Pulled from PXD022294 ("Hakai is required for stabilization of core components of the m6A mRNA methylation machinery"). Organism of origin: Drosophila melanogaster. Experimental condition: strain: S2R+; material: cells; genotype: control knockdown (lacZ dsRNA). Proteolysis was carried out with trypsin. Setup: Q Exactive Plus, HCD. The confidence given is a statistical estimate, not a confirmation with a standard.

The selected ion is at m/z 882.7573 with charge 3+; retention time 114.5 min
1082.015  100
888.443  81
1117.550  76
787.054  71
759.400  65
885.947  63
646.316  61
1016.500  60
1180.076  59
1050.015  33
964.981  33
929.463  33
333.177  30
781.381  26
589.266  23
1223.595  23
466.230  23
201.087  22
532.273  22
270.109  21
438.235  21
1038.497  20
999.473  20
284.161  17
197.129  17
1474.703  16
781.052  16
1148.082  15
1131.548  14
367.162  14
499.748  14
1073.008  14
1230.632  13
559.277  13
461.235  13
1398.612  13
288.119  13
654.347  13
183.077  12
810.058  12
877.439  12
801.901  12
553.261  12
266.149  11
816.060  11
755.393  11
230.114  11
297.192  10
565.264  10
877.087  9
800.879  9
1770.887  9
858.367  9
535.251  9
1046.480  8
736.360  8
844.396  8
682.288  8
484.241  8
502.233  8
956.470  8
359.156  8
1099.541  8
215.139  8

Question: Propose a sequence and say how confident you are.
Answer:
- EASPVSM[+15.9949]ASPAKDELTQEINAQGEK, very strong

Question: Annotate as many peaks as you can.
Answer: y3 at 333.177 | y4 at 461.235 | y5 at 532.273 | y6 at 646.316 | y7 at 759.400 | y8 at 888.443 | y9 at 1016.500 | y10 at 1117.550 | y10^2 at 559.277 | y11 at 1230.632 | y13 at 1474.703 | y14^2 at 801.901 | y16 at 1770.887 | y16^2 at 885.947 | y17^2 at 929.463 | y18^2 at 964.981 | y19^2 at 1038.497 | y20^2 at 1082.015 | y21^2 at 1131.548 | y22^2 at 1180.076 | y22^3 at 787.054 | y23^2 at 1223.595 | y23^3 at 816.060 | b2 at 201.087 | b3 at 288.119 | b5 at 484.241 | y9-NH3 at 999.473 | y9-H2O^2 at 499.748 | y10-H2O at 1099.541 | y16-NH3^2 at 877.439 | y18-NH3^2 at 956.470 | y20-CH4SO^2 at 1050.015 | y20-H2O^2 at 1073.008 | y22-CH4SO^2 at 1148.082 | b2-H2O at 183.077 | b3-H2O at 270.109 | b4-H2O at 367.162 | b5-H2O at 466.230 | b6-H2O at 553.261 | b9-H2O at 858.367 | b14-H2O at 1398.612 | parent-NH3^3 at 877.087 | internal-PV at 197.129 | internal-LT at 215.139 | internal-TQ at 230.114 | internal-SPV-H2O at 266.149 | internal-SPV at 284.161 | internal-PAK at 297.192 | internal-TQE at 359.156 | internal-PVSM[+15.9949]A at 502.233 | internal-PVSM[+15.9949]AS at 589.266 | internal-PAKDEL at 654.347